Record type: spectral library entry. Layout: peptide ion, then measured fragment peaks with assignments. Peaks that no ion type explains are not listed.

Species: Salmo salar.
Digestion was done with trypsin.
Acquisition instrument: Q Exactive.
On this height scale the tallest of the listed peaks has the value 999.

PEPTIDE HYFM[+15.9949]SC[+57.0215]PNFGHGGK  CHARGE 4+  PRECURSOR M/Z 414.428
195.088	189	int GH
204.135	88	y2
212.103	274	int PN
261.156	317	y3
273.135	302	a2
298.121	125	b4++
301.130	829	b2
332.632	59	b5-H2O++
398.215	235	y4
407.204	274	y8++
420.200	259	a3
430.188	999	b3-H2O
448.198	744	b3
455.237	300	y5
531.234	57	b4-CH4SO
595.233	281	b4
699.323	160	y7-NH3
716.346	377	y7
813.409	99	y8
Certainty: 99%